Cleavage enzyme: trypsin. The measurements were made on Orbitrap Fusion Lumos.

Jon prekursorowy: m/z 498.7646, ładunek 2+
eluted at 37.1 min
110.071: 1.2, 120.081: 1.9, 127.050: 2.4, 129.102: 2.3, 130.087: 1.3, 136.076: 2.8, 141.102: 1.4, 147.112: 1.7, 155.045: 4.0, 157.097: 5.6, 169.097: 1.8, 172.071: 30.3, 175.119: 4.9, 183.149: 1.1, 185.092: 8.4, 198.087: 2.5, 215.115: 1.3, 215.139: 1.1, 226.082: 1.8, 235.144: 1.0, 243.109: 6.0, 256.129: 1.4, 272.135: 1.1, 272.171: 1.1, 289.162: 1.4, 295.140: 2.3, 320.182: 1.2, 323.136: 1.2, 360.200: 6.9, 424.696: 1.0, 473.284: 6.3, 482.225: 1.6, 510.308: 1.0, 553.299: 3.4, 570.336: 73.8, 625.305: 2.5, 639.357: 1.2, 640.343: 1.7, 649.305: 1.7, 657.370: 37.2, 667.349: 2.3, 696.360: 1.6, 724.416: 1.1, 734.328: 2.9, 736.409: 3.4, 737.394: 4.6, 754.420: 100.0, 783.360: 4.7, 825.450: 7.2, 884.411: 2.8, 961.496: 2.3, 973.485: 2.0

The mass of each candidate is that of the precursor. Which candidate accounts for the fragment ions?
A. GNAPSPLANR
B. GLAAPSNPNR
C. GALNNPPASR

The answer is GNAPSPLANR, option A. Series b and y, matched ions: 10 for A, 2 for B and 1 for C.

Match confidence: almost certain
What each peak is: 141.102 internal-AP-CO, 155.045 b2-NH3, 157.097 internal-PS-CO, 169.097 internal-AP, 172.071 b2, 175.119 y1, 185.092 internal-PS, 215.115 a3, 226.082 b3-NH3, 243.109 b3, 256.129 internal-APS, 272.135 y2-NH3, 289.162 y2, 320.182 y6-H2O(2+), 323.136 b4-NH3, 360.200 y3, 473.284 y4, 570.336 y5, 639.357 y6-H2O, 640.343 y6-NH3, 657.370 y6, 736.409 y7-H2O, 737.394 y7-NH3, 754.420 y7, 825.450 y8